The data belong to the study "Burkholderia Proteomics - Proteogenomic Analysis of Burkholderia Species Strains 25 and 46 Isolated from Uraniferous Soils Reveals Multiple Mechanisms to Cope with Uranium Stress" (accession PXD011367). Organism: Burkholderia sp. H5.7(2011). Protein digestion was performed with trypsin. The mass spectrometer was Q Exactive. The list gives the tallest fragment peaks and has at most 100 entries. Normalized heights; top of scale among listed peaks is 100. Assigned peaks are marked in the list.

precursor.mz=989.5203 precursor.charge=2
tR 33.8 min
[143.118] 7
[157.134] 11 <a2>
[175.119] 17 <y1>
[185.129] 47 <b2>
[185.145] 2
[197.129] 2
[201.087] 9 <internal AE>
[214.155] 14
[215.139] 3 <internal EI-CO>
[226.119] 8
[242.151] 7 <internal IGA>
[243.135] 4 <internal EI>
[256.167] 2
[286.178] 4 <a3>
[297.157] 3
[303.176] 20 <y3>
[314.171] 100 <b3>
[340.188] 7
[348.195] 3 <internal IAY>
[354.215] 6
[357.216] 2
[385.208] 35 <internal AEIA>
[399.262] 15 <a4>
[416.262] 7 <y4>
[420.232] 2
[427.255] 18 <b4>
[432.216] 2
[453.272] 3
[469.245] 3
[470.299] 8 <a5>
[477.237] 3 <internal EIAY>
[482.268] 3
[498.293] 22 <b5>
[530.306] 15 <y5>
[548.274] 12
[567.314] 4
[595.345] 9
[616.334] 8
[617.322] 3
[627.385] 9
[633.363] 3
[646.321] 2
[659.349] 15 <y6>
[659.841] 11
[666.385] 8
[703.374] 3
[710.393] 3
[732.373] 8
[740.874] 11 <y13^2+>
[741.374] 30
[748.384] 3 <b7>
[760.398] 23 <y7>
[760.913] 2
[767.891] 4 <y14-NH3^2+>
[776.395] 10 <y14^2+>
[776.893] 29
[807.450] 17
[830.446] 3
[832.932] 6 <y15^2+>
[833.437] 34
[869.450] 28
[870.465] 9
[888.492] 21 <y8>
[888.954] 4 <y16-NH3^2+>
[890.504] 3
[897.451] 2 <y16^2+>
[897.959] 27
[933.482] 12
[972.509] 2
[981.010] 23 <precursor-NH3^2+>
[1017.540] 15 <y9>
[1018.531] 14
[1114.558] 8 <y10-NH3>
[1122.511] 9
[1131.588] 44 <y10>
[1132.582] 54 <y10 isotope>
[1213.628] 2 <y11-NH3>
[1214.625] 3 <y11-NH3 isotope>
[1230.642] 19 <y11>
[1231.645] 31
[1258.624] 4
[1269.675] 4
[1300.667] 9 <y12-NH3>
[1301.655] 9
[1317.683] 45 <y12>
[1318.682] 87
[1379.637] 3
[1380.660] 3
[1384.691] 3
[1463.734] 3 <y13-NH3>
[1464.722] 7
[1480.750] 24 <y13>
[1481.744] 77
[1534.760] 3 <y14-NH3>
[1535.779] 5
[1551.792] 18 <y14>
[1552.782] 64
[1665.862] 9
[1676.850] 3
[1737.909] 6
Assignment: LAEIAYSVNEKTENIGAR (confident, 99%)
Modified residues: none | Formula: C85H140N24O30 | Calculated mass: 1977.0167 Da | Error: +4.7 ppm | Bond coverage: 15 of 17 | From protein: ATP-dependent protease ATPase subunit HslU (hslU, A0A2S8J5D2)